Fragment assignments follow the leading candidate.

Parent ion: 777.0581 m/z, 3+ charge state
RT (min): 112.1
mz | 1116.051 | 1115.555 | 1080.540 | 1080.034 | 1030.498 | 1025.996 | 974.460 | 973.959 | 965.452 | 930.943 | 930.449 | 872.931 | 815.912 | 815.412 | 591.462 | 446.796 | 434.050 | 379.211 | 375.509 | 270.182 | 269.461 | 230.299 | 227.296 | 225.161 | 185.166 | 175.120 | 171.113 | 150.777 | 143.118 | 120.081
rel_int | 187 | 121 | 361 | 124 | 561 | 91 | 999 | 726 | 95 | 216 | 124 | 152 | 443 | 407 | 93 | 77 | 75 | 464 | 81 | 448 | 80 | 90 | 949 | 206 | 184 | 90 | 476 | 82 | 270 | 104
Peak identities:
120.081,imm F
143.118,a2
171.113,b2
175.120,y1
270.182,b3
379.211,y3
815.412,y14++
815.912,y14++ 13C
872.931,y15++
930.449,y16++
930.943,y16++ 13C
965.452,y17-NH3++
973.959,y17++
974.460,y17++ 13C
1030.498,y18++
1080.034,y19++
1115.555,y20++
1116.051,y20++ 13C
Sequences that fit:
1) VAVLSDDSRPLGFFSPFDGFR (90%)
Mods: none
Elemental formula: C108H157N27O31
Calculated mass: 2328.1539 Da
Precursor mass error: -0.6 ppm
Explained intensity: 72%
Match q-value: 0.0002
Source protein: Tubulin-folding cofactor B (TFCB, Q67Z52)
Location: 68-88
Organism: Arabidopsis thaliana
Neutral mass: 2328.152 Da
Residues whose order the peaks leave open: S8-D18, G19-F20

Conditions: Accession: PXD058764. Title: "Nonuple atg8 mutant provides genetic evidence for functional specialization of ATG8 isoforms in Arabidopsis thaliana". The sample originates from Arabidopsis thaliana. Sample details: strain: Col-0; material: seedlings, 7-day-old; extract: streptavidin pull-down of biotinylated proteins, on-bead trypsin digest. Digestion was done with trypsin. Instrument = Orbitrap Exploris 480; fragmentation = HCD.